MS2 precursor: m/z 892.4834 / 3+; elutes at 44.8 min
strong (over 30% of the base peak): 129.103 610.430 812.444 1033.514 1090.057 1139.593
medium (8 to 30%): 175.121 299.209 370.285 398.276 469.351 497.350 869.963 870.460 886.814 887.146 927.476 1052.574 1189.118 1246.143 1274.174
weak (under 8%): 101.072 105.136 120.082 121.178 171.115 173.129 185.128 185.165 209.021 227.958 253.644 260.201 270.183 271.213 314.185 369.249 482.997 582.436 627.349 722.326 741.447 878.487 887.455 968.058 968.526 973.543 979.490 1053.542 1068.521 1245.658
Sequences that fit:
#1 KVAVVTSTNNDYSVGLTGIFKGALAK + a sodium ion in place of a proton (+21.982 Da) (site open)	toss-up, 40%
What each peak is: F immonium at 120.082, y1-H2O at 129.103, int(VAV) at 270.183, a3 at 271.213, b3 at 299.209, int(VAVV) at 369.249, a4 at 370.285, b4 at 398.276, a5 at 469.351, b5 at 497.350, precursor-NH3+++ at 886.814, precursor-NH3+++ isotope at 887.146, y21++ at 1090.057, y22++ at 1139.593, y23++ at 1189.118, y25++ at 1274.174

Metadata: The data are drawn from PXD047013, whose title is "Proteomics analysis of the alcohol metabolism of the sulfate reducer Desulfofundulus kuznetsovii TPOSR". This one is from Desulfofundulus sp. TPOSR. Sample conditions: strain: TPOSR (DSM 110707); genome: GCF_011393055.1; material: cells; treatment: lactate (20 mM) as electron donor; time: mid-exponential phase. Proteolysis was carried out with trypsin. Setup: Orbitrap Exploris 480, HCD.